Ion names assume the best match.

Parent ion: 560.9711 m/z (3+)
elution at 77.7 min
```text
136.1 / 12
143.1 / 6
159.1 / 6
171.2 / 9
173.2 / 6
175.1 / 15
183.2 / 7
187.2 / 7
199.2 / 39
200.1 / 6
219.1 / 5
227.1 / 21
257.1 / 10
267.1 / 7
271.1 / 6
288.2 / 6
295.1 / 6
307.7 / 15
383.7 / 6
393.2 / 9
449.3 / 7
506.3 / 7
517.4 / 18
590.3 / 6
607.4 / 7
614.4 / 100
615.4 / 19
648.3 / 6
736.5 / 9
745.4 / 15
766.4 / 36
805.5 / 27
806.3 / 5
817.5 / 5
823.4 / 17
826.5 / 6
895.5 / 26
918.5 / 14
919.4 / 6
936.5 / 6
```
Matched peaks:
m/z 175.1: y1
m/z 288.2: y2
m/z 517.4: y4
m/z 614.4: y5
m/z 307.7: y5++
m/z 745.4: y6
m/z 199.2: b2
m/z 449.3: b4
m/z 736.5: b7
m/z 823.4: b8
m/z 936.5: b9
m/z 805.5: b8-H2O
m/z 918.5: b9-H2O
m/z 171.2: a2
m/z 615.4: y5 iso1
m/z 806.3: b8-H2O iso1
m/z 919.4: b9-H2O iso1
Peptide candidates: {"VVLHTDASLMPTQLR": "99%"}
Molecular formula: C73H125N21O22S
Calculated mass: 1679.9029 Da
Mass error: -6.8 ppm
Share of listed intensity explained: 60%
Cleavages seen: 9 of 14
Neutral mass: 1679.891 Da
Order not shown by the fragments: L3-H4, T5-A7, T12-Q13

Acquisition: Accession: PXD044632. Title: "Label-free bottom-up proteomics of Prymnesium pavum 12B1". Taxon: Prymnesium parvum. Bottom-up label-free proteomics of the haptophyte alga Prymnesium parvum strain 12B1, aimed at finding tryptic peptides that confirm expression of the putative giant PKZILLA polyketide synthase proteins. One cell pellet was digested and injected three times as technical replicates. Sample conditions: strain: 12B1; material: lyophilized cell pellet; extract: tryptic peptides (urea/SDS lysate). The proteins were cleaved with trypsin. Acquisition details: instrument Orbitrap Fusion, fragmentation HCD. Fragment m/z values are accurate only to about 0.5.